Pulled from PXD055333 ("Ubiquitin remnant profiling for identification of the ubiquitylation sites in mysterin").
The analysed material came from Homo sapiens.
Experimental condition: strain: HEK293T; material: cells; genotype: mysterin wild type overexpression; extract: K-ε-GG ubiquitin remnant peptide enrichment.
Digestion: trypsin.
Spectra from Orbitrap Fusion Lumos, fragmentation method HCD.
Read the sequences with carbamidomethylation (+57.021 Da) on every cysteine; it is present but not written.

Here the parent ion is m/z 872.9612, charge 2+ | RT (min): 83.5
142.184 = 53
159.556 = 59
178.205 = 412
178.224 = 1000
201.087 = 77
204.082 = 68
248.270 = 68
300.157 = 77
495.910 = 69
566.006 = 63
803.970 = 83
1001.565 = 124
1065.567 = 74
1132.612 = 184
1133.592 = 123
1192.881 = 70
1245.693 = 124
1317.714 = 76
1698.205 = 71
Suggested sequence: AEVEAIMEQLK[+114.0429]ELK [medium] / AEVEAIMEQLKELK[+114.0429] [very low]
The site of the modification is ambiguous.
Protein: Outer dense fiber protein 2 (ODF2, Q5BJF6)
Residues: 379-392
Taxon: Homo sapiens
Precursor neutral mass: 1743.908 Da
What each peak is (best match): y_7 at 1001.565, y_8 at 1132.612, y_9 at 1245.693, b_2 at 201.087, b_3 at 300.157